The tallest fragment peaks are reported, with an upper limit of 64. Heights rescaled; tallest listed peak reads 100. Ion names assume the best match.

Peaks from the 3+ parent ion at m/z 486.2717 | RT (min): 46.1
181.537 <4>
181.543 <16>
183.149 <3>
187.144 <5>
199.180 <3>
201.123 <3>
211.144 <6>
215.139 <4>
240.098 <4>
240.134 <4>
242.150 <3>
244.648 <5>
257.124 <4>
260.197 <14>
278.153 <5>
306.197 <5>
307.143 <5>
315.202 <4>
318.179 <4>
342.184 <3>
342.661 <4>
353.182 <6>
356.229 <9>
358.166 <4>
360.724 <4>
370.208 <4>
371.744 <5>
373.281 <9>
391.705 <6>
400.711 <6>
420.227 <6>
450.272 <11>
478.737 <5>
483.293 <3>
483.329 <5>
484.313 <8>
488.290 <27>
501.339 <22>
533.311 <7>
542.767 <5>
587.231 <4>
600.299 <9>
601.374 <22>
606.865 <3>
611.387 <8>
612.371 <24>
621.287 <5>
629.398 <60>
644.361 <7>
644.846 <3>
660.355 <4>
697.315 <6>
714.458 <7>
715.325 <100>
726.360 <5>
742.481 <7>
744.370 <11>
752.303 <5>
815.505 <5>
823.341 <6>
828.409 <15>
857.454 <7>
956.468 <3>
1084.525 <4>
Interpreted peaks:
y(5) 629.398
y(5)^2+ 315.202
y(6) 742.481
y(6)^2+ 371.744
b(6) 715.325
b(6)^2+ 358.166
b(7) 828.409
y(5)-H2O 611.387
y(5)-NH3 612.371
y(5)-H2O^2+ 306.197
b(6)-H2O 697.315
a(2) 201.123
ID: DIKDENILIDLR
How sure: 60%
Not ruled out: another sequence or form (prob. 40%)
Measured neutral mass: 1455.793 Da

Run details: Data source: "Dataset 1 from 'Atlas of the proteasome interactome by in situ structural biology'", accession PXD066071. Sample source (organism): Homo sapiens. Sample conditions: treatment: in situ SDA crosslinking with UV; fraction: SEC fraction 9. The protease here was trypsin. MS/MS acquired on Orbitrap Eclipse.